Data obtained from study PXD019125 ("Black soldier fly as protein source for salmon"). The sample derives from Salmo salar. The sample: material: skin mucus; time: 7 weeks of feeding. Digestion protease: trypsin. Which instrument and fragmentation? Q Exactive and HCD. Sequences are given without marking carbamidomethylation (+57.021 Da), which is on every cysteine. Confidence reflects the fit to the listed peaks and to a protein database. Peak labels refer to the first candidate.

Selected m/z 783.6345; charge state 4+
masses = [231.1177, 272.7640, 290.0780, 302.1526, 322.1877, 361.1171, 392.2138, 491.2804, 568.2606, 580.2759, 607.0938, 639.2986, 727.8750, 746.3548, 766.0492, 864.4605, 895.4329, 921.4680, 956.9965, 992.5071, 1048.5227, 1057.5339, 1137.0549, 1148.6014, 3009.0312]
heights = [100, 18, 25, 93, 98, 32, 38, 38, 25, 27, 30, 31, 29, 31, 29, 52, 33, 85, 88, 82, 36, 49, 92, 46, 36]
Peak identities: y4 392.2138 | y5 491.2804 | y11 1148.6014 | y17^2 864.4605 | y18^2 921.4680 | y19^2 956.9965 | y20^2 992.5071 | y22^2 1137.0549 | b2 231.1177 | b3 302.1526 | b8 746.3548 | y21-NH3^2 1048.5227 | internal CE 290.0780 | internal CEA 361.1171
Candidates, best first:
* MVAAATSNLCEAANSAVQGHASEEKLVSSAK 90%
Modifications: only the fixed ones | Chemical formula: C128H215N39O48S2 | Mass error: +2.1 ppm | Explained intensity: 68% | Bond coverage: 11 of 30 | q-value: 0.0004 | Source protein: Talin-1 isoform X1 (tln1, A0ABM3CSR7) | Taxon: Salmo salar | Residues whose order the peaks leave open: M1-V2, A4-N8, C10-E11, S15-H20, A21-L26, S28-K31